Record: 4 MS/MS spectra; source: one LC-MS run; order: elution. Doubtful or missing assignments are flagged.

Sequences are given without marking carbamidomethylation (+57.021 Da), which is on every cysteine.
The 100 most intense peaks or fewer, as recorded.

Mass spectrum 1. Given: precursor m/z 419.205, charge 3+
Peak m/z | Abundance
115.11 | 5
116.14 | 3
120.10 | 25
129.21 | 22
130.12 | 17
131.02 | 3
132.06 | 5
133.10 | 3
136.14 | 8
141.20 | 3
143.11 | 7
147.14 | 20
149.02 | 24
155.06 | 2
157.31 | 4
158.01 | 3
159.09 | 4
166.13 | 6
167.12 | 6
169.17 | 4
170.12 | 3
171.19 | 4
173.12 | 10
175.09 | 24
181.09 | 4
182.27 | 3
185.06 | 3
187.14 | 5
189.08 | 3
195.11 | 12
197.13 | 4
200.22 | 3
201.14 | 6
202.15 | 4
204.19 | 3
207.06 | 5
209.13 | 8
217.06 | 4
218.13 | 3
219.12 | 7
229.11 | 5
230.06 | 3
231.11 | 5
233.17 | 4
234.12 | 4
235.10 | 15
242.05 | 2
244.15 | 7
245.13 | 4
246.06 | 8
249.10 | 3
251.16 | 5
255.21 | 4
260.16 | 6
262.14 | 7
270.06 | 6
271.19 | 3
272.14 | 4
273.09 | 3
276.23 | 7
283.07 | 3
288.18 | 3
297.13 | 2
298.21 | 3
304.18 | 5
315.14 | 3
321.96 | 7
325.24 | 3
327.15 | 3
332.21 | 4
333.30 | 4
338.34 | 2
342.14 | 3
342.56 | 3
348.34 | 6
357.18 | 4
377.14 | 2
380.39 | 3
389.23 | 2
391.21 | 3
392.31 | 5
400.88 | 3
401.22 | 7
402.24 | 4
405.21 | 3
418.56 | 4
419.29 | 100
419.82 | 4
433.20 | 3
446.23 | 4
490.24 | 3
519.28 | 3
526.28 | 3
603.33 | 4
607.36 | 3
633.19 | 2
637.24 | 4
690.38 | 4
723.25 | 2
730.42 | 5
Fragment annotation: 147.14 y1, 262.14 y2, 333.30 y3, 519.28 y5, 633.19 y6, 730.42 y7, 401.22 y8++, 526.28 b5, 129.21 y1-H2O, 233.17 a2, 120.10 imm. F
Best match: LFGHAPNADADK 0.75 / something else 0.25

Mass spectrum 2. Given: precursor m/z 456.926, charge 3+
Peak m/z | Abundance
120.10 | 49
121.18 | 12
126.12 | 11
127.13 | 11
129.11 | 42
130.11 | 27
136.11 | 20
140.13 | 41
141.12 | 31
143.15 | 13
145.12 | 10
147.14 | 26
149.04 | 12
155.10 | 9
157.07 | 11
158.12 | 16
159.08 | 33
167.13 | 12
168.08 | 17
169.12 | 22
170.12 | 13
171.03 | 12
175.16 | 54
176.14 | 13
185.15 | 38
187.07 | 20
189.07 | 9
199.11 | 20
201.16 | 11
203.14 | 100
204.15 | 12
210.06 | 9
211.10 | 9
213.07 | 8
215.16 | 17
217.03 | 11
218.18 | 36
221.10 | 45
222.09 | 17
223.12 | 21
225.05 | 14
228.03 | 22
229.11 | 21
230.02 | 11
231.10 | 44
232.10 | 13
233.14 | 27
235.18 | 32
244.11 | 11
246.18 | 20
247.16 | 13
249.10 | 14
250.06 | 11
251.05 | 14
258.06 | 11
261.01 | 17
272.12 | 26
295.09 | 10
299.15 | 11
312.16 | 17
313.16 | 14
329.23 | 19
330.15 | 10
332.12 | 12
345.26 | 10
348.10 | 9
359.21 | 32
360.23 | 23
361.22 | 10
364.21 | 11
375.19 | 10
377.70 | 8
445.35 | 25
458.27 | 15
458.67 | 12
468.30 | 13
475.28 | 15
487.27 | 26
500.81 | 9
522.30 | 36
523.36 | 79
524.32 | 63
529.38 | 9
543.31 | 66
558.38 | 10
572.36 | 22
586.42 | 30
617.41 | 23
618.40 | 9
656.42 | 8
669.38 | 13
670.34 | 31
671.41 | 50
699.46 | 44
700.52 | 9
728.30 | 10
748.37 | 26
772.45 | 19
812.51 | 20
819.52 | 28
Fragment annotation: no ion series assigned
Best match: no peptide assigned

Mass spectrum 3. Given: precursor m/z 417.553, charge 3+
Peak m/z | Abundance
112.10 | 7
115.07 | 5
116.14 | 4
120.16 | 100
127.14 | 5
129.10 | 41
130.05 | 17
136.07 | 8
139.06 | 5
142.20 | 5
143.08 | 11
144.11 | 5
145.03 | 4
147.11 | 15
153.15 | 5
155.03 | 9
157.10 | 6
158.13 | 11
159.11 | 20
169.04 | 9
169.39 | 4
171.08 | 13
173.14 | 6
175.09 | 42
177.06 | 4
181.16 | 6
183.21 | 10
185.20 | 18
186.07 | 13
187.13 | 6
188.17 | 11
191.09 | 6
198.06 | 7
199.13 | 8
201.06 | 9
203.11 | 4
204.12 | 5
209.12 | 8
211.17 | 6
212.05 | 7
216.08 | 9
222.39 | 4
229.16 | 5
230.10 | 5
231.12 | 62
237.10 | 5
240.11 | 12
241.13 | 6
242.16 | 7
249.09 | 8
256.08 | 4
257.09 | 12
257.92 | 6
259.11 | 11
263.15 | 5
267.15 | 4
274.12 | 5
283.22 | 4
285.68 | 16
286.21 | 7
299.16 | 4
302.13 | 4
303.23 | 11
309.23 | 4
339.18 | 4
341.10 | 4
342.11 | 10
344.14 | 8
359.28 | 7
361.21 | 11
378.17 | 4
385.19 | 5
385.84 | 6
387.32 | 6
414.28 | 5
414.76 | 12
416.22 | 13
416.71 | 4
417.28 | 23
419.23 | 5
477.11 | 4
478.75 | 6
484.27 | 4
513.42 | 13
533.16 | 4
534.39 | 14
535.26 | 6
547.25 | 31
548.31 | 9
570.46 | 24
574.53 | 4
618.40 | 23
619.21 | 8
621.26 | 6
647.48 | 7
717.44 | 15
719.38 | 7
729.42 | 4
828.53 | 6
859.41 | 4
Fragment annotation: 175.09 y1, 303.23 y2, 513.42 y4, 570.46 y5, 285.68 y5++, 717.44 y6, 240.11 y6+++, 534.39 b4, 158.13 y1-NH3, 259.11 b2-H2O, 378.17 a3, 120.16 imm. F, 535.26 b4 M+1
Best match: EFEQFGPLKR 0.90
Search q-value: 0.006; Source protein: RRM domain-containing protein (AB1Y20_017957, A0AB34JN50); Residues the ladder does not order: E1-Q4, P7-L8

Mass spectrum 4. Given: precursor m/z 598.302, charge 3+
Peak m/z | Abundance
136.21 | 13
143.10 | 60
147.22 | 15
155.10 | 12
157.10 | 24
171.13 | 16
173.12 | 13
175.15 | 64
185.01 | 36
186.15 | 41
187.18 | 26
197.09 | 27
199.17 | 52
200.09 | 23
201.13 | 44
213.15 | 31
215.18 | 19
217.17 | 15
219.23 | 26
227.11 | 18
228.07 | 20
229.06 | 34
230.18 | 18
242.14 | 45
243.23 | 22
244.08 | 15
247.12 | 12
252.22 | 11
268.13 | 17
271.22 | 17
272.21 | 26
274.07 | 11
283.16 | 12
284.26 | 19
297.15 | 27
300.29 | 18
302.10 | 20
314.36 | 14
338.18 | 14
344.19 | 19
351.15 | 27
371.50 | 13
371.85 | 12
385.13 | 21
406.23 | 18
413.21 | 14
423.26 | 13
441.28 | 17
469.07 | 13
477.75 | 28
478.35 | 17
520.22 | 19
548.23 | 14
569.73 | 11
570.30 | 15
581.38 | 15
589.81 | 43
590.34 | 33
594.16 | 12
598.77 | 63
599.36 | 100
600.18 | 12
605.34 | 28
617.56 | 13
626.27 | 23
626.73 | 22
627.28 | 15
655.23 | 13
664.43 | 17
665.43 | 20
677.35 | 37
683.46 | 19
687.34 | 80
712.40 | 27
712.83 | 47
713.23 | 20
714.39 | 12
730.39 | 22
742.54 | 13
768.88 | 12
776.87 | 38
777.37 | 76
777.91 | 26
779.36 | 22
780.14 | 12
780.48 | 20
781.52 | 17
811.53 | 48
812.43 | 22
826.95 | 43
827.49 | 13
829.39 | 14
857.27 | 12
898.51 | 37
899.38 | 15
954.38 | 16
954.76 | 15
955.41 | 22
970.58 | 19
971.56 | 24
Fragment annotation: no ion series assigned
Best match: unidentified

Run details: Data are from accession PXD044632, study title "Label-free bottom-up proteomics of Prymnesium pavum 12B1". The sample analysed here came from Prymnesium parvum. Sample conditions: strain: 12B1; material: lyophilized cell pellet; extract: tryptic peptides (urea/SDS lysate). Protease: trypsin. MS2 spectra: HCD, acquired on Orbitrap Fusion. MS2 resolution: low (0.5 m/z tolerance).